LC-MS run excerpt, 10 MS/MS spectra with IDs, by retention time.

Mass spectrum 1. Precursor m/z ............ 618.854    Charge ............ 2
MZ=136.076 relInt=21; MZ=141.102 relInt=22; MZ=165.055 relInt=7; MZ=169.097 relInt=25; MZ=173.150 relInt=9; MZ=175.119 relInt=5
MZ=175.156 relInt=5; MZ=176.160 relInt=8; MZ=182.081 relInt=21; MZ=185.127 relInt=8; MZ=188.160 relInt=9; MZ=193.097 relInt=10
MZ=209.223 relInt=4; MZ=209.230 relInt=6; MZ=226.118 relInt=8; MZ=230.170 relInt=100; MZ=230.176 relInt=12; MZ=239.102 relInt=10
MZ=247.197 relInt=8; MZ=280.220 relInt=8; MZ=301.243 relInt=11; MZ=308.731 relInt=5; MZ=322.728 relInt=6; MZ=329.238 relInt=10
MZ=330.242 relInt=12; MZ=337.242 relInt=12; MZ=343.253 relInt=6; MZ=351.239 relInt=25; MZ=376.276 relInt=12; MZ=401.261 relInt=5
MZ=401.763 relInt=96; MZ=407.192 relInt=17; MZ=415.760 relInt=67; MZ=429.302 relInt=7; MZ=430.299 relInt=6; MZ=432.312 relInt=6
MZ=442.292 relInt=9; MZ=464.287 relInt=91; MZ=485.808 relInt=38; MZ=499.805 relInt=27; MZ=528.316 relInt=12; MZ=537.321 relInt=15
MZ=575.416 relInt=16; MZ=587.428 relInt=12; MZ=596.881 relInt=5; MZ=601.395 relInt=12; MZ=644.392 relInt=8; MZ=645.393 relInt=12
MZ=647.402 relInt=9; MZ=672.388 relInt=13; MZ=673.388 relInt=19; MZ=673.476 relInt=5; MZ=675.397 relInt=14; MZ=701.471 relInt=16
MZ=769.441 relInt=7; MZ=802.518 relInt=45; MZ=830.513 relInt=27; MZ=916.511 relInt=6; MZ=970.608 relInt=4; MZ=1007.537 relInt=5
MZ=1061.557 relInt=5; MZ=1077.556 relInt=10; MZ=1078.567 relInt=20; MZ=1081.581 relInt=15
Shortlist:
#1 [TMT6plex]-K[TMT6plex]GGEPAGY	secure
Peak annotations:
- 230.170: intact tag
- 464.287: b5 2+
- 415.760: b4 2+
- 802.518: a4
- 499.805: b6 2+
- 830.513: b4
- 182.081: y1
- 136.076: imm. Y
- 407.192: y4
- 701.471: b3
- 587.428: b1
- 528.316: b7 2+
- 239.102: y2
- 226.118: internal PAG
- 673.476: a3

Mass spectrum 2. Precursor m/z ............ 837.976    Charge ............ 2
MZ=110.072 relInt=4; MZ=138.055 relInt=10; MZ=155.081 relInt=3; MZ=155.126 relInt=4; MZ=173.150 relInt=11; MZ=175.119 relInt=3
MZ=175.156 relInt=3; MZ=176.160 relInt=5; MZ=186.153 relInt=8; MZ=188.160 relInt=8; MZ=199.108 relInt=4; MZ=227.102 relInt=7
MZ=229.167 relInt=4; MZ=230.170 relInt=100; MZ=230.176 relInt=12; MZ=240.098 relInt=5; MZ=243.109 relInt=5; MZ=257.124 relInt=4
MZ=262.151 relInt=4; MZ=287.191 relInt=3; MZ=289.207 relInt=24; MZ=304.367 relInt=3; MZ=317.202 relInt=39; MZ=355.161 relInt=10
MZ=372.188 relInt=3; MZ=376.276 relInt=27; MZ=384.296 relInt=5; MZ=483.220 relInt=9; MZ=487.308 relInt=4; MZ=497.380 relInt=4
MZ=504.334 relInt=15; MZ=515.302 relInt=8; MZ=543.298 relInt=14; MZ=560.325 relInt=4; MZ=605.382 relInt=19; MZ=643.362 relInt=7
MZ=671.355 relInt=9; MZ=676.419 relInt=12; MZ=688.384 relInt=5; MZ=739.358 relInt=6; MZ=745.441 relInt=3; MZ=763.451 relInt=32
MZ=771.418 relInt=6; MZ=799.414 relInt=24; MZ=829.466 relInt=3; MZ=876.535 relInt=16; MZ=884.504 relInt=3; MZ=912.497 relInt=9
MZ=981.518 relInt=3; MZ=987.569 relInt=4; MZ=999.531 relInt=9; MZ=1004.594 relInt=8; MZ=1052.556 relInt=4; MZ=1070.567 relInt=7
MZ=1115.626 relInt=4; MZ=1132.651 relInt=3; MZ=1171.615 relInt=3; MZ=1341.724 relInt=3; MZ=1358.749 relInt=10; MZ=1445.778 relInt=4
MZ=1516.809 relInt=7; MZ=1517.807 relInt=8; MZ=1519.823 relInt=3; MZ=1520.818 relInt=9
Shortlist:
#1 [TMT6plex]-SPEQQLSATQK[TMT6plex]	secure
Protein match: Importin subunit alpha-5 (KPNA1, P52294)
Organism: Homo sapiens
Peak annotations:
- 230.170: intact tag
- 317.202: b1
- 763.451: y5
- 376.276: y1
- 289.207: a1
- 799.414: b5
- 605.382: y3
- 876.535: y6
- 504.334: y2
- 543.298: b3
- 676.419: y4
- 1358.749: y10
- 355.161: internal PEQ
- 671.355: b4
- 483.220: internal PEQQ
- 999.531: b7
- 912.497: b6
- 515.302: a3
- 1004.594: y7
- 643.362: a4
- 227.102: internal PE
- 1070.567: b8
- 771.418: a5
- 1115.626: y8-NH3
- 257.124: internal QQ
- 199.108: internal PE-CO
- 987.569: y7-NH3
- 1052.556: b8-H2O
- 487.308: y2-NH3
- 829.466: parent-NH3 2+
- 884.504: a6
- 1132.651: y8
- 981.518: b7-H2O
- 1341.724: y10-NH3
- 745.441: y5-H2O
- 1171.615: b9

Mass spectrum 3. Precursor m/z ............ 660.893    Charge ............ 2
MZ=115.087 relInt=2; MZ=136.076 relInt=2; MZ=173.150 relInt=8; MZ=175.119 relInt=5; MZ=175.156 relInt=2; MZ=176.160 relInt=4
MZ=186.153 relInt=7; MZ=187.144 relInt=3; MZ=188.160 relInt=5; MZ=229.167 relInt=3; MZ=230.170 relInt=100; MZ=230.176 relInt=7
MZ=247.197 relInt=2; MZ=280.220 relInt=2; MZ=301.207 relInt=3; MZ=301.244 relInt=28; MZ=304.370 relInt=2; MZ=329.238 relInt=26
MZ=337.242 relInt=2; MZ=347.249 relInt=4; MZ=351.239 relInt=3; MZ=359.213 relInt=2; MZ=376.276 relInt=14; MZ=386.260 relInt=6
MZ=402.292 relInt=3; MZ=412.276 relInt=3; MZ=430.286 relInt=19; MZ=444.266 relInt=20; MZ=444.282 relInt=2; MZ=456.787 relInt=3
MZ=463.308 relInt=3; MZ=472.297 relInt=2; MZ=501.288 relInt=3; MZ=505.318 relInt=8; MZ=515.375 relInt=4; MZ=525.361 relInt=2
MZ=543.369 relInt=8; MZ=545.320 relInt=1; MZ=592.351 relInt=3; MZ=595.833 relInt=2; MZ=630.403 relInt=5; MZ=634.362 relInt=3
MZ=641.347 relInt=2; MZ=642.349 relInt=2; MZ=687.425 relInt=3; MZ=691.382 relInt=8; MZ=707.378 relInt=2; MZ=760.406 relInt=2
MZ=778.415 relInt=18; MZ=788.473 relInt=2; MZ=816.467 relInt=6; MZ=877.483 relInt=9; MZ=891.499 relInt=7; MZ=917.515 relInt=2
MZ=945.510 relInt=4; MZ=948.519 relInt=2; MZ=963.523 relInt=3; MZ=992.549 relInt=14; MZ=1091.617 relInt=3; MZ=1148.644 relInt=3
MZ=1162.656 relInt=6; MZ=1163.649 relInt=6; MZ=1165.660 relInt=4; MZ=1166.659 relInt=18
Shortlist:
#1 [TMT6plex]-VTISGEEK[TMT6plex]	secure
Protein match: AMP deaminase 2 (AMPD2, Q01433)
Organism: Homo sapiens
Peak annotations:
- 230.170: intact tag
- 301.244: a1
- 329.238: b1
- 430.286: b2
- 778.415: y5
- 992.549: y7
- 376.276: y1
- 543.369: b3
- 691.382: y4
- 505.318: y2
- 891.499: y6
- 816.467: b6
- 630.403: b4
- 945.510: b7
- 515.375: a3
- 412.276: b2-H2O
- 687.425: b5
- 402.292: a2
- 634.362: y3
- 525.361: b3-H2O
- 917.515: a7
- 788.473: a6
- 760.406: y5-H2O

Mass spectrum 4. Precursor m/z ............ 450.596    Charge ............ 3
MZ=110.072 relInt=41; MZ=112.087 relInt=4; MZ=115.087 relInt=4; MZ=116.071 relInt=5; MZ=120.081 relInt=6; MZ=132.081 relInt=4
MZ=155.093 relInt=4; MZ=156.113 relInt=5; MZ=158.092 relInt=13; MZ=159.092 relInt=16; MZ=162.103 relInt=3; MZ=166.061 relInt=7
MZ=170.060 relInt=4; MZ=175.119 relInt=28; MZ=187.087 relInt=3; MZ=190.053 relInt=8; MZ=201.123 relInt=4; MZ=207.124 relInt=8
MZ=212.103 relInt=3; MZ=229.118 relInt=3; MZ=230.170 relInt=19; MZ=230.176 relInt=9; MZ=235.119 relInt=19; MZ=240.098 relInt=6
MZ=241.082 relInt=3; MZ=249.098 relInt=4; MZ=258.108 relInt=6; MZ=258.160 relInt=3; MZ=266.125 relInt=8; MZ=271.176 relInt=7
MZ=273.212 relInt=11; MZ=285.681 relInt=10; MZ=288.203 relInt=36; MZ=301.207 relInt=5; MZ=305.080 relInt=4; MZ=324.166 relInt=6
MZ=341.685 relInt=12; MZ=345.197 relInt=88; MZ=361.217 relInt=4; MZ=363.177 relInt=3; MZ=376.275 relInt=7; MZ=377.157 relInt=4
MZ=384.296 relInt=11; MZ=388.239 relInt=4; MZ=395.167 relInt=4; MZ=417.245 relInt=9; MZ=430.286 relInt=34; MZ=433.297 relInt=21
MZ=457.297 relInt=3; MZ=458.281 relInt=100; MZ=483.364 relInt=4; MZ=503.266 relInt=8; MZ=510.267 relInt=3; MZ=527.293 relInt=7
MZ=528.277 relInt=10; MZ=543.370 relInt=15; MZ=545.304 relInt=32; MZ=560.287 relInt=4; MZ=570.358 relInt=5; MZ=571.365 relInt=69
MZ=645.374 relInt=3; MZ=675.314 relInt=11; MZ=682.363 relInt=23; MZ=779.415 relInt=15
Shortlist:
#1 [TMT6plex]-DLLPHQELR	secure
Protein match: Activating signal cointegrator 1 (TRIP4, Q15650)
Organism: Homo sapiens
Peak annotations:
- 458.281: b2
- 345.197: b1
- 571.365: b3
- 110.072: imm. H
- 288.203: y2
- 430.286: a2
- 545.304: y4
- 175.119: y1
- 682.363: y5
- 230.170: intact tag
- 235.119: internal PH
- 779.415: y6
- 543.370: a3
- 158.092: y1-NH3
- 341.685: y5 2+
- 528.277: y4-NH3
- 417.245: y3
- 266.125: internal HQ
- 207.124: internal PH-CO
- 527.293: y4-H2O
- 271.176: y2-NH3
- 240.098: internal QE-H2O
- 258.108: internal QE
- 395.167: internal HQE
- 377.157: internal HQE-H2O
- 112.087: imm. R-NH3
- 363.177: internal PHQ

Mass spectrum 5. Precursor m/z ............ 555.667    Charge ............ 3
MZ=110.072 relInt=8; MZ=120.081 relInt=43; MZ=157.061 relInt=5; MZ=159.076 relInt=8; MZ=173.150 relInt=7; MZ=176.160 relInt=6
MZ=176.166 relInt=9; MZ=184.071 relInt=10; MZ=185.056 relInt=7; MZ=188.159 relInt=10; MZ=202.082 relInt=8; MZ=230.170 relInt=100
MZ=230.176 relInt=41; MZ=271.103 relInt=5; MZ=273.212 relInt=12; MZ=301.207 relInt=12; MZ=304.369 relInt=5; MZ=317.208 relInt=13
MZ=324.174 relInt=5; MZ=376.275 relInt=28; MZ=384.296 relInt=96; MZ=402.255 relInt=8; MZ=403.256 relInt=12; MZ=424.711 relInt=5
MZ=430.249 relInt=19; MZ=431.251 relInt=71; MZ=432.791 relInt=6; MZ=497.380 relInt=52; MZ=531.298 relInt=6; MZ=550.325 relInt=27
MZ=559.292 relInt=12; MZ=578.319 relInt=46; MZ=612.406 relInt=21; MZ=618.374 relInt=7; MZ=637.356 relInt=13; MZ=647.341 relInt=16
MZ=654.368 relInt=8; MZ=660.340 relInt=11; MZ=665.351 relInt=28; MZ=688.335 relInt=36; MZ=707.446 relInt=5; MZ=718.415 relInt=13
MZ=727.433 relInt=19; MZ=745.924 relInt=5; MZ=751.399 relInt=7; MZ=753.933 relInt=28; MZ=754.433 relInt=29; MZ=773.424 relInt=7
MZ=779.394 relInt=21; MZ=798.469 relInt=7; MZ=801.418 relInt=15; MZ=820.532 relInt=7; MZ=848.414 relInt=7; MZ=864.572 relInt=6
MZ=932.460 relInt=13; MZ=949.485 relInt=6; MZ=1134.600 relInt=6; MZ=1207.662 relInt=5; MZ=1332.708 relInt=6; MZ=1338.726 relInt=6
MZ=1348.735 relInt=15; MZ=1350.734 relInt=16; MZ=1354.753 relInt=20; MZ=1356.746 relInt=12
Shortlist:
#1 [TMT6plex]-AEEEIMK[TMT6plex]K[TMT6plex]	secure
Protein match: Insulin-like growth factor 2 mRNA-binding protein 3 (IGF2BP3, O00425)
Organism: Homo sapiens
Peak annotations:
- 230.170: intact tag
- 688.335: b4
- 376.275: y1
- 430.249: b2
- 801.418: b5
- 932.460: b6
- 273.212: a1
- 559.292: b3
- 301.207: b1
- 660.340: a4
- 402.255: a2
- 618.374: y6 2+
- 773.424: a5
- 432.791: y3 2+
- 864.572: y3
- 531.298: a3

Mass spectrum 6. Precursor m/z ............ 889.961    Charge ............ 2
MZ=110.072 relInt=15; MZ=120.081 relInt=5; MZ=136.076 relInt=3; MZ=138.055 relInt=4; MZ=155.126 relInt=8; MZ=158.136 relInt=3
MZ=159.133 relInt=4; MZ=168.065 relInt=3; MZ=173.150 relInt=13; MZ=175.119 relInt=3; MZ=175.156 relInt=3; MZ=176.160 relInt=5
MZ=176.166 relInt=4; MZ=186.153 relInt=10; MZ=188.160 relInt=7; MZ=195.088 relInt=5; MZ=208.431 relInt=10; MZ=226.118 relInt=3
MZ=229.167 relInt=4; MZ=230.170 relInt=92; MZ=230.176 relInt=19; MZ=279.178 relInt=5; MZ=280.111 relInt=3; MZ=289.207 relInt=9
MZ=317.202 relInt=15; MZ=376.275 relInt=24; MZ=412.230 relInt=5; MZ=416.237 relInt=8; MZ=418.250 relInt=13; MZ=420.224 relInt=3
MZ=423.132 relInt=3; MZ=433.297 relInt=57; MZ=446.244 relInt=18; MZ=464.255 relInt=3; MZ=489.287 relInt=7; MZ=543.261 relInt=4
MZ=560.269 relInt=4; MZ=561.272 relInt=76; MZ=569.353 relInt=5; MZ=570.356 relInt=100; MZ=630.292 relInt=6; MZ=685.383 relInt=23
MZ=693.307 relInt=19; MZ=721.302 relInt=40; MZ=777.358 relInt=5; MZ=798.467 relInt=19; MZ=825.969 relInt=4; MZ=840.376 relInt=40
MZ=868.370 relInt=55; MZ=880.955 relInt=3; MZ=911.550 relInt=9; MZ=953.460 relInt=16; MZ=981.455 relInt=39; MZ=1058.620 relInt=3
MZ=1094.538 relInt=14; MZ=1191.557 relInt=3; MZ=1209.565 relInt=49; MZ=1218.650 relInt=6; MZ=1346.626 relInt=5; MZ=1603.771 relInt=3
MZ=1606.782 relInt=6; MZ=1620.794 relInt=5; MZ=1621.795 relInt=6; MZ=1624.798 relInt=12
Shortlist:
#1 [TMT6plex]-SEDC[Carbamidomethyl]FILDHGK[TMT6plex]	secure
Peak annotations:
- 570.356: y3
- 230.170: intact tag
- 561.272: b3
- 433.297: y2
- 868.370: b5
- 1209.565: b8
- 721.302: b4
- 840.376: a5
- 981.455: b6
- 376.275: y1
- 685.383: y4
- 798.467: y5
- 693.307: a4
- 446.244: b2
- 953.460: a6
- 317.202: b1
- 110.072: imm. H
- 1094.538: b7
- 418.250: a2
- 911.550: y6
- 289.207: a1
- 1218.650: y8
- 1346.626: b9
- 120.081: imm. F
- 195.088: internal HG
- 543.261: b3-H2O
- 880.955: parent-H2O 2+
- 1191.557: b8-H2O
- 1058.620: y7
- 423.132: internal DC[Carbamidomethyl]F

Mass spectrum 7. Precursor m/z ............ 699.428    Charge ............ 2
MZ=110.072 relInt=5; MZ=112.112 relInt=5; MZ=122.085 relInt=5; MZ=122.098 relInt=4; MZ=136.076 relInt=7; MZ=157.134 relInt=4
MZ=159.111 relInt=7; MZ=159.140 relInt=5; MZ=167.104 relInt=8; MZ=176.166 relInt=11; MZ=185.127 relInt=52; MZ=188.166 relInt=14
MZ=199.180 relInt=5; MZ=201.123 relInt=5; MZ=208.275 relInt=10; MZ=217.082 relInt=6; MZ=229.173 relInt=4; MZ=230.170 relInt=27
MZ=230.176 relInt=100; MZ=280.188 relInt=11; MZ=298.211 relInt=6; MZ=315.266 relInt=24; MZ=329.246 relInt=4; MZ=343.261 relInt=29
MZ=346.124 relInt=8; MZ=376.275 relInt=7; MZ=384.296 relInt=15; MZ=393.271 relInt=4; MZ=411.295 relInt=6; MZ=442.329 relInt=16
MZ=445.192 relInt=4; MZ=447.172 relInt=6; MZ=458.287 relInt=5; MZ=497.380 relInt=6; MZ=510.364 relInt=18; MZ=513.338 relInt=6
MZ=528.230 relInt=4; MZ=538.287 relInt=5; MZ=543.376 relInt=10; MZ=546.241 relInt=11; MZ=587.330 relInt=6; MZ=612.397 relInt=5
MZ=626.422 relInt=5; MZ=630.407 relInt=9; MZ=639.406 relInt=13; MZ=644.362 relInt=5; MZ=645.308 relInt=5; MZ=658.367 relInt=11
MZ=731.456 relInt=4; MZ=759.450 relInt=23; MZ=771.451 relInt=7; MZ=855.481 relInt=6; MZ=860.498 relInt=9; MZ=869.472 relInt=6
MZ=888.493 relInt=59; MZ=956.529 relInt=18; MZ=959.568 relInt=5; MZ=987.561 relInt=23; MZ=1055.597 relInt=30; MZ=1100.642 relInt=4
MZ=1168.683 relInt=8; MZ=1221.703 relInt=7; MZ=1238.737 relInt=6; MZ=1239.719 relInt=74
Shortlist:
#1 [TMT6plex]-LSLNLDHK[TMT6plex]	probable
Protein match: Multifunctional procollagen lysine hydroxylase and glycosyltransferase LH3 (PLOD3, O60568)
Organism: Homo sapiens
Peak annotations:
- 1055.597: y7
- 343.261: b1
- 230.170: intact tag
- 639.406: b4-H2O
- 543.376: b3
- 376.275: y1
- 855.481: y5
- 513.338: y2
- 110.072: imm. H

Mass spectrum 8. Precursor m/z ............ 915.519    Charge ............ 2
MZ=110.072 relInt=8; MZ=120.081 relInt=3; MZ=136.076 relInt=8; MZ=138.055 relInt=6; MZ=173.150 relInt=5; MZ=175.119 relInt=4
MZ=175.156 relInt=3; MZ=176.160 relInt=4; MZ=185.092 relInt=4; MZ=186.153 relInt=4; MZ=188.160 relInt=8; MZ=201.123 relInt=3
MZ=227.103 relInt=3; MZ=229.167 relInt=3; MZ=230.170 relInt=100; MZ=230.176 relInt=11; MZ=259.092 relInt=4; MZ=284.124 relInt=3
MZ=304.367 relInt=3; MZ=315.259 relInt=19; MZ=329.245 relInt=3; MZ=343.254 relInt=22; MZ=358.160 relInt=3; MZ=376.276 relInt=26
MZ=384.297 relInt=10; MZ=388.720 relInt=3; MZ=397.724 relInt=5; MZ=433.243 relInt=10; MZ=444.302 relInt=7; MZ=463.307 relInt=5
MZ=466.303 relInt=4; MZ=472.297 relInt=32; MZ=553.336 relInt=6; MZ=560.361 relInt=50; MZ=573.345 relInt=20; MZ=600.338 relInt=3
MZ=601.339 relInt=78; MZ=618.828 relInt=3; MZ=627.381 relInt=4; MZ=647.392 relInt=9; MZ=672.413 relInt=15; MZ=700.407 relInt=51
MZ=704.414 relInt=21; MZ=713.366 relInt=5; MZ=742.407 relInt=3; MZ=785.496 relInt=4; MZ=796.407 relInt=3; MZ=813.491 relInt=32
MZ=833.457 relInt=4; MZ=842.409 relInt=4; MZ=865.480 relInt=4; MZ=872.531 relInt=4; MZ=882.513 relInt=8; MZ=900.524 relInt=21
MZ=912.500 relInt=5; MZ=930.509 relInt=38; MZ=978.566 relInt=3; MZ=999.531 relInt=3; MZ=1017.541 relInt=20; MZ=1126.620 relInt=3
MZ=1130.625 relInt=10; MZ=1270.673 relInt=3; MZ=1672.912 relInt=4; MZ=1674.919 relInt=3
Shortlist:
#1 [TMT6plex]-IEEVLSPEGSPSK[TMT6plex]	secure
Protein match: Gamma-adducin (ADD3, Q9UEY8)
Organism: Homo sapiens
Peak annotations:
- 230.170: intact tag
- 601.339: b3
- 700.407: b4
- 560.361: y3
- 930.509: y7
- 813.491: b5
- 472.297: b2
- 376.276: y1
- 343.254: b1
- 900.524: b6
- 704.414: y5
- 573.345: a3
- 1017.541: y8
- 315.259: a1
- 672.413: a4
- 1130.625: y9
- 647.392: y4
- 882.513: b6-H2O
- 444.302: a2
- 463.307: y2
- 912.500: y7-H2O
- 785.496: a5
- 185.092: internal SP
- 833.457: y6
- 872.531: a6
- 259.092: internal EE
- 358.160: internal EEV
- 1126.620: b8
- 999.531: y8-H2O
- 1270.673: b10
- 284.124: internal PEG
- 227.103: internal PE
- 201.123: internal LS

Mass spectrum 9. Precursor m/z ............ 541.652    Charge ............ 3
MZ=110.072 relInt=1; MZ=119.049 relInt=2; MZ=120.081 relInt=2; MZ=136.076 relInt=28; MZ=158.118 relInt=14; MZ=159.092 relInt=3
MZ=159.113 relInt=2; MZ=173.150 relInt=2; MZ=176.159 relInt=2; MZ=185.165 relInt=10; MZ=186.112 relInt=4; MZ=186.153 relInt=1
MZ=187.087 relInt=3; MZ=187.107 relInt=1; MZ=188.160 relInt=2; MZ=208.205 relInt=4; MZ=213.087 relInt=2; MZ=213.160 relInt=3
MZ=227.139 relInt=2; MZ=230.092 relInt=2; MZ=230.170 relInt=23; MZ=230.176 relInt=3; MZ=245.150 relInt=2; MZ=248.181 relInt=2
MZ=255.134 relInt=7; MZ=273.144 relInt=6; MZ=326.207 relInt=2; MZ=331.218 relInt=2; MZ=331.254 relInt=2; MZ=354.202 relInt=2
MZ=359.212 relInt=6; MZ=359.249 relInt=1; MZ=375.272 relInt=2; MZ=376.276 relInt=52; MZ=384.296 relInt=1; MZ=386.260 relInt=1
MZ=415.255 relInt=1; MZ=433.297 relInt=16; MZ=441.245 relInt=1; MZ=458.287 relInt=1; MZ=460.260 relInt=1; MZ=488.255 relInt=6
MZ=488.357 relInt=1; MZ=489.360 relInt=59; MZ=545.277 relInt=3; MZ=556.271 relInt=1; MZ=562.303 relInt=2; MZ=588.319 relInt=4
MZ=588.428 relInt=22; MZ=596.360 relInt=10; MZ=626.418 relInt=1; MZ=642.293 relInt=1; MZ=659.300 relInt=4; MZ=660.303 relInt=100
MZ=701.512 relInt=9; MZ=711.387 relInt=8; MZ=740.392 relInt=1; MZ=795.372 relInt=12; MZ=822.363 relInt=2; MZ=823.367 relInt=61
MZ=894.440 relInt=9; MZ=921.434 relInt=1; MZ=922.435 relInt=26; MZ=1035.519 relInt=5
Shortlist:
#1 [TMT6plex]-EEGDYVLVLK[TMT6plex]	secure
Protein match: Malectin (MLEC, Q14165)
Organism: Homo sapiens
Peak annotations:
- 660.303: b4
- 823.367: b5
- 489.360: y2
- 376.276: y1
- 136.076: imm. Y
- 922.435: b6
- 230.170: intact tag
- 588.428: y3
- 795.372: a5
- 185.165: internal VL-CO
- 701.512: y4
- 894.440: a6
- 488.255: b2
- 359.212: b1
- 1035.519: b7
- 545.277: b3
- 213.160: internal VL
- 331.218: a1
- 359.249: y1-NH3
- 642.293: b4-H2O
- 460.260: a2

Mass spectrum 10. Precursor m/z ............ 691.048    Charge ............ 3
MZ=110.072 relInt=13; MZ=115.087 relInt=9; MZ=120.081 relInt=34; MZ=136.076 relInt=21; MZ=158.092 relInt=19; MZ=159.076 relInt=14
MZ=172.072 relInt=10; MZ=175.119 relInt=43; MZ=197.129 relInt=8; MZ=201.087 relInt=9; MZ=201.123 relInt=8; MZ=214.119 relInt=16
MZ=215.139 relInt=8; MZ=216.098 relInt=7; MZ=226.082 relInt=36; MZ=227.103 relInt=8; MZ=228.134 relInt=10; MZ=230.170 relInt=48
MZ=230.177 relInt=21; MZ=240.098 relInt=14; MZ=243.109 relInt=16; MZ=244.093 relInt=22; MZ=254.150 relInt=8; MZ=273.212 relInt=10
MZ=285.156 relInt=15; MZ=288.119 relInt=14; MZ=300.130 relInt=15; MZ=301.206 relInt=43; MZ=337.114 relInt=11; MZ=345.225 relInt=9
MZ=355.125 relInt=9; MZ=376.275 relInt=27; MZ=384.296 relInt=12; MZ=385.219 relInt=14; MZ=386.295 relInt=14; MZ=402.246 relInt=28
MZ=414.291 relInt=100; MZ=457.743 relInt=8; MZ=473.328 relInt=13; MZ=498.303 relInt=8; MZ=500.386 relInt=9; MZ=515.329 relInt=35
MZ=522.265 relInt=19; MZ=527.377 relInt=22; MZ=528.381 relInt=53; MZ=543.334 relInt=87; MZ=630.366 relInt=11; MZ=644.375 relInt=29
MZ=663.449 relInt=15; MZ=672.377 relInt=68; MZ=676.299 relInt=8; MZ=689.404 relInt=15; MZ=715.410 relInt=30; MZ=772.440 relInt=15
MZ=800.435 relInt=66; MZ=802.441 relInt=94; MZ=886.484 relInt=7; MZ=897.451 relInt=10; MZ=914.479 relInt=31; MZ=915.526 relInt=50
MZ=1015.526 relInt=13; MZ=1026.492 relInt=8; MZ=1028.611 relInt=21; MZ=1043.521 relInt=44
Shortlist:
#1 [TMT6plex]-ALEEQNELLSAELGGLR	secure
Protein match: Nestin (NES, P48681)
Organism: Homo sapiens
Peak annotations:
- 414.291: b2
- 802.441: y8
- 543.334: b3
- 672.377: b4
- 800.435: b5
- 915.526: y9
- 230.170: intact tag
- 1043.521: b7
- 301.206: b1
- 175.119: y1
- 226.082: internal NE-H2O
- 515.329: y5
- 914.479: b6
- 715.410: y7
- 644.375: y6
- 402.246: y4
- 244.093: internal NE
- 1028.611: y10
- 158.092: y1-NH3
- 243.109: internal QN
- 772.440: a5
- 288.119: internal SAE
- 385.219: y4-NH3
- 159.076: internal SA
- 386.295: a2
- 1015.526: a7
- 273.212: a1
- 897.451: b6-NH3
- 228.134: internal LGG
- 201.087: internal AE
- 345.225: y3
- 201.123: internal LS
- 498.303: y5-NH3
- 1026.492: b7-NH3
- 886.484: a6
- 216.098: internal NE-CO

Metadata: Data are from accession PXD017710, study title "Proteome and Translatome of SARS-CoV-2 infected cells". The sample is from Homo sapiens. Proteolysis was carried out with trypsin. Acquired on Q Exactive HF with HCD.